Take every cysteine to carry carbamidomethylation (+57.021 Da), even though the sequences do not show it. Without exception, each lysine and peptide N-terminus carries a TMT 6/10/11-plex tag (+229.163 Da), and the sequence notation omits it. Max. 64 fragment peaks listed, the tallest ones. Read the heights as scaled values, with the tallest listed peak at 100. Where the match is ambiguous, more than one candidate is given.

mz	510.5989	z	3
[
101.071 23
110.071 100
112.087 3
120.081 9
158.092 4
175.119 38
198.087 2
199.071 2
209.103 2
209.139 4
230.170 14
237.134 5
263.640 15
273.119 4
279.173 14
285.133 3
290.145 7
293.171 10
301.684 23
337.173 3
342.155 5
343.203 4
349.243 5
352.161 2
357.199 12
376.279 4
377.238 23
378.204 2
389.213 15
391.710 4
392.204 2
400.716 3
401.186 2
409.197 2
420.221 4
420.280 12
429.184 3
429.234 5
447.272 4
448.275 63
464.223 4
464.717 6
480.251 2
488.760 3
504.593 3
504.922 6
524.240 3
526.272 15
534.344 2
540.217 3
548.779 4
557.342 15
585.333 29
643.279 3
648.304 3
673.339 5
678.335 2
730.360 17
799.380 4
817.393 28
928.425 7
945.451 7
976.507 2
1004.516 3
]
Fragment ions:
175.119 y1 +R
290.145 y2 +D
389.213 y3 +V
526.272 y4 +H
263.640 y4^2
673.339 y5 +F
337.173 y5^2
730.360 y6 +G
817.393 y7 +S
409.197 y7^2
945.451 y8 +Q
377.238 b1 +F
448.275 b2 +A
585.333 b3 +H
293.171 b3^2
357.199 b4^2 +Q
400.716 b5^2 +S
1004.516 b7 +GF
678.335 b10^2 +HVD
158.092 y1-NH3
273.119 y2-NH3
799.380 y7-H2O
928.425 y8-NH3
464.223 y8-H2O^2
464.717 y8-NH3^2
391.710 b5-H2O^2
392.204 b5-NH3^2
420.221 b6-H2O^2
349.243 a1
420.280 a2
557.342 a3
504.593 precursor-H2O^3
504.922 precursor-NH3^3
209.103 internal AH
209.139 internal HV-CO
237.134 internal HV
285.133 internal FH
342.155 internal GFH
352.161 internal HVD
429.184 internal SGFH
101.071 imm(Q)
110.071 imm(H)
112.087 imm(R-NH3)
120.081 imm(F)
230.170 cleaved tag
Plausible peptides:
  FAHQSGFHVDR	near certain
Molecular formula: C66[13C]4H101N20[15N]O18
Monoisotopic mass: 1528.7738 Da
Precursor mass error: +0.7 ppm
Matched intensity: 86%
Bond coverage: 10 of 10
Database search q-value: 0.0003
Residues whose order the peaks leave open: none

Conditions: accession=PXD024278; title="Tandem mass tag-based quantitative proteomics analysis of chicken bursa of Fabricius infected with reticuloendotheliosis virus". Origin (species): Gallus gallus. Bursa ground in liquid nitrogen, TCA/acetone precipitation, SDS lysis, trypsin digestion, TMT labelling and pooling, high-pH reversed-phase fractionation into 6 fractions; nanoLC (EASY-nLC 1000) Q Exactive Plus DDA. Sample details: strain: specific-pathogen-free chicken; material: bursa of Fabricius; fraction: 5. Protein cleavage by trypsin. Spectra from Q Exactive Plus, fragmentation method HCD.